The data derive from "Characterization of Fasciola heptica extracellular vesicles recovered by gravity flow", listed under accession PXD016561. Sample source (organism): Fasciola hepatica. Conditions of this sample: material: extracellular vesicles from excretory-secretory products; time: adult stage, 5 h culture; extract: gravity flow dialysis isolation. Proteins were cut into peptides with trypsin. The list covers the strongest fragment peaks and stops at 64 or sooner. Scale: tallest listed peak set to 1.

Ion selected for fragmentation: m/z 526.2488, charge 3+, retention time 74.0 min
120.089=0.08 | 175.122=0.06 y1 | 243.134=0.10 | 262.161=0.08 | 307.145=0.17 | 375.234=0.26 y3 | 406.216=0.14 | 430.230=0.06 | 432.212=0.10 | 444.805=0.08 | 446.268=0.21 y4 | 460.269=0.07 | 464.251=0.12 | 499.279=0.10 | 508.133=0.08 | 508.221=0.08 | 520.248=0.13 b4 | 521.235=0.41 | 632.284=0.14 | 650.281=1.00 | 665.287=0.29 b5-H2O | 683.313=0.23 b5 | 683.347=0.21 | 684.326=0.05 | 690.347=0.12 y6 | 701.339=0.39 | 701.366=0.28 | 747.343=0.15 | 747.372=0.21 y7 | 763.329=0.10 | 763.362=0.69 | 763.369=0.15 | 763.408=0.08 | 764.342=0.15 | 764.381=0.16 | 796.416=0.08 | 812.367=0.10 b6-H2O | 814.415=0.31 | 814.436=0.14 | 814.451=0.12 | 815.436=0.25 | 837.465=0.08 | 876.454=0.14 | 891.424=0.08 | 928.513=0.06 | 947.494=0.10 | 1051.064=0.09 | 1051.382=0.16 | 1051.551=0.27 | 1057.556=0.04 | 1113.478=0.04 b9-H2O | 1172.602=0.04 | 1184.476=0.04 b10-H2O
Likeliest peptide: EKDFYFGDEALSR
P(correct): 99%
Close rivals: none in contention
Modifications: none | Formula: C71H101N17O24 | Calculated mass: 1575.7205 Da | Explained intensity: 19% | Cleavages seen: 7 of 12 | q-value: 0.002 | Protein's organism: Fasciola hepatica